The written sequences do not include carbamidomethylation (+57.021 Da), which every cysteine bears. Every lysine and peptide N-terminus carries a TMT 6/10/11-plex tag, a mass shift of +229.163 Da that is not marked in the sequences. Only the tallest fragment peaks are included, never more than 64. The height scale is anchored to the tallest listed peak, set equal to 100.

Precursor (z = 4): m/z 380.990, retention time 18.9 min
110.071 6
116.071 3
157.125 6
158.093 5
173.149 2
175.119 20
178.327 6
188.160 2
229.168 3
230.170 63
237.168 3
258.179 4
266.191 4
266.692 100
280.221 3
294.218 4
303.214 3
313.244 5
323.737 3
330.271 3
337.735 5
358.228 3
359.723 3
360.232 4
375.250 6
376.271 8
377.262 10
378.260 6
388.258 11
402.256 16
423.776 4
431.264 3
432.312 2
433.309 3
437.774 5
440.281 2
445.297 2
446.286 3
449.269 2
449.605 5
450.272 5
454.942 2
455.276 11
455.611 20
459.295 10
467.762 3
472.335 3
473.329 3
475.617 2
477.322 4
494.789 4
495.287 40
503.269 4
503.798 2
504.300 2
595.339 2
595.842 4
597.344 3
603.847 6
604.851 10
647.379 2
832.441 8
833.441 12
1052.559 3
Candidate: KSEADKR (almost certain, 99%)
Modifications: only the fixed ones
Chemical formula: C57[13C]12H120N15[15N]3O19
Share of listed intensity explained: 52%
Backbone bonds with an ion: 6 of 6
Protein: Acetyl-CoA acetyltransferase, cytosolic (ACAT2, Q9BWD1)
Position in protein: 266-272
Fragment ions: 175.119 y1, 266.692 y2²⁺, 359.723 y4²⁺, 467.762 y6²⁺, 294.218 b1²⁺, 337.735 b2²⁺, 402.256 b3²⁺, 437.774 b4²⁺, 495.287 b5²⁺, 158.093 y1-NH3, 258.179 y2-NH3²⁺, 230.170 tag ion

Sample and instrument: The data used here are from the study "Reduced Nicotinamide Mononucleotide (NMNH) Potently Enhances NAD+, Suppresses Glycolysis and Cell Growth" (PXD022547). The sample is from Homo sapiens. Recorded for this sample: material: cultured cells. Enzymatic digestion was performed using trypsin. Spectra from Orbitrap Fusion Lumos, fragmentation method HCD.